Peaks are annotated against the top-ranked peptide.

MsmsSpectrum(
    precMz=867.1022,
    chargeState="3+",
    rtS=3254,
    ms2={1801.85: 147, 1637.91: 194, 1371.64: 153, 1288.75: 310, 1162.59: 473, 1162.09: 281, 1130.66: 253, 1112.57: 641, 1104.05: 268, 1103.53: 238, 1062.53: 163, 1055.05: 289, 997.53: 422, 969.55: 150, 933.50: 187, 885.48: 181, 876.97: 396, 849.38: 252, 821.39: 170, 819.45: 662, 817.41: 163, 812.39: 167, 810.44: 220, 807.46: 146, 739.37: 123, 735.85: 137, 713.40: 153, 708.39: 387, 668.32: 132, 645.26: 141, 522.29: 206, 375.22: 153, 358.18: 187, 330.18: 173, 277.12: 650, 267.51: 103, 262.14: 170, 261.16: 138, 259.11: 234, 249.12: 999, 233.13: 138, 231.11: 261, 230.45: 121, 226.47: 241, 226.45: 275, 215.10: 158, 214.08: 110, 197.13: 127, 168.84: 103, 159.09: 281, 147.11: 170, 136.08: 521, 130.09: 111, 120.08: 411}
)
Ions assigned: 249.12 a2 | 819.45 y15 2+ | 277.12 b2 | 1112.57 y21 2+ | 1162.59 y22 2+ isotope | 997.53 y19 2+ | 120.08 immonium F | 876.97 y16 2+ | 708.39 y6 | 1288.75 y12 | 1055.05 y20 2+ | 1162.09 y22 2+ | 1104.05 b21-H2O 2+ | 1130.66 y10 | 259.11 b2-H2O | 810.44 y15-H2O 2+ | 522.29 y4 | 1637.91 y15 | 933.50 y17 2+ | 358.18 b3-H2O | 262.14 y2 | 147.11 y1 | 215.10 int(VD) | 713.40 y13 2+ | 375.22 y3 | 807.46 y7 | 645.26 b6-H2O | 130.09 y1-NH3
Peptide call: EFVDDGAIDPDHASPLLVSVFLDK (confidence 99%)
Molecular formula: C118H179N27O39
Monoisotopic mass: 2598.2853 Da
Intensity explained: 65%
Cleavages seen: 16 of 23
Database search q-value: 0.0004
Observed mass: 2598.285 Da

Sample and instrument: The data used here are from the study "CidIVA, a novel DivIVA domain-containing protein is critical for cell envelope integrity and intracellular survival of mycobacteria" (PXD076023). Enzymatic digestion was performed using trypsin. Spectra from orbitrap, fragmentation method HCD.